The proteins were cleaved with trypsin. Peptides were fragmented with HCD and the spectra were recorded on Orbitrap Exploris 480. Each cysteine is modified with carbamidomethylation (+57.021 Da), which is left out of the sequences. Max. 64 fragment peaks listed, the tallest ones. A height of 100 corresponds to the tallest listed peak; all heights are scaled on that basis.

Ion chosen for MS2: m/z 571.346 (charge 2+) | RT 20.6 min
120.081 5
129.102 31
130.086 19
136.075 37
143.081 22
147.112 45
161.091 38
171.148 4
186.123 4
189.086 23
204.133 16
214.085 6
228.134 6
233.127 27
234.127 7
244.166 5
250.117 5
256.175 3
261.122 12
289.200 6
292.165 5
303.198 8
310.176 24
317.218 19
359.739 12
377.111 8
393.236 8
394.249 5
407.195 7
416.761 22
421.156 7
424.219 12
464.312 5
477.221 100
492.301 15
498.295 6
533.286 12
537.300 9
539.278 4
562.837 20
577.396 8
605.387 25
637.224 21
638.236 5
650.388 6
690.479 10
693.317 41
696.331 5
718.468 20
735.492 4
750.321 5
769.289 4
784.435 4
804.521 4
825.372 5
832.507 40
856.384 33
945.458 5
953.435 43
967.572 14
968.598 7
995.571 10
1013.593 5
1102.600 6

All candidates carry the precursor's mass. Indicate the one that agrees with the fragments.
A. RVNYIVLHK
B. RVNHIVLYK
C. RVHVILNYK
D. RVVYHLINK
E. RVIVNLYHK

Candidate C, RVHVILNYK. b and y ions with a match: 5 for A, 7 for B, 16 for C, 5 for D and 4 for E.

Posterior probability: 99%
Peaks accounted for:
y(1)-H2O	129.10
y(1)-NH3	130.09
Y immonium	136.08
y(1)	147.11
b(2)	256.18
y(2)-H2O	292.17
b(5) 2+	303.20
y(2)	310.18
b(6) 2+	359.74
b(3)	393.24
y(3)-NH3	407.20
b(7) 2+	416.76
y(3)	424.22
b(4)	492.30
b(8) 2+	498.30
y(4)	537.30
prec-NH3 2+	562.84
a(5)	577.40
b(5)	605.39
y(5)	650.39
a(6)	690.48
b(6)	718.47
a(7)	804.52
b(7)	832.51
b(8)	995.57